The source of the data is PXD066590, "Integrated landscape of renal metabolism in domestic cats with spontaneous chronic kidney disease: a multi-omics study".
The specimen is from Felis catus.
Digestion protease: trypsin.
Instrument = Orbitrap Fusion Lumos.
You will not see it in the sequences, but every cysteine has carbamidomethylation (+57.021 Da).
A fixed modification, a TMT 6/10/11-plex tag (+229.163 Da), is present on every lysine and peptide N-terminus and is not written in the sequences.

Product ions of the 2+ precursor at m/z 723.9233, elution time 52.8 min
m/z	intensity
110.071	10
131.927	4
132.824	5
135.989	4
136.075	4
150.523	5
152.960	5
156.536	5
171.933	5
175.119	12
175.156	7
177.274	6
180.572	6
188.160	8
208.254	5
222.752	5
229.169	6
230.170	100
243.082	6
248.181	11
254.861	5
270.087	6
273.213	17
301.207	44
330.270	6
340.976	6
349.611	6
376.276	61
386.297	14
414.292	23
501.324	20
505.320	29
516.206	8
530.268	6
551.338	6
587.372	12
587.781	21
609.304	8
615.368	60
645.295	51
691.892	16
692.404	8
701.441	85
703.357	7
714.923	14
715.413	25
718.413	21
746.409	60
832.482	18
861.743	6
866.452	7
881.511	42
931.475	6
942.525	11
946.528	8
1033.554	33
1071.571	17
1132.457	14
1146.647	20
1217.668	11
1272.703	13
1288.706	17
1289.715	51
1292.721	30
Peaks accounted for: 376.28: y_1 +K, 505.32: y_2 +E, 701.44: y_4 +PV, 832.48: y_5 +M, 946.53: y_6 +N, 1033.55: y_7 +S, 1146.65: y_8 +I, 301.21: b_1 +A, 414.29: b_2 +I, 501.32: b_3 +S, 615.37: b_4 +N, 746.41: b_5 +M, 942.53: b_7 +PV, 1071.57: b_8 +E, 273.21: a_1, 386.30: a_2, 587.37: a_4, 718.41: a_5, 714.92: p-H2O²⁺, 715.41: p-NH3²⁺, 230.17: cleaved tag
Shortlist:
1. AISNMPVEK (0.99)
Modified residues: only the fixed ones
Formula: C58[13C]8H113N13[15N]2O18S
Precursor mass error: +0.2 ppm
Backbone bonds with an ion: 7 of 8
Protein: Aminopeptidase (ENPEP, A0ABI7YXB6)
Location: 250-258
Precursor neutral mass: 1445.832 Da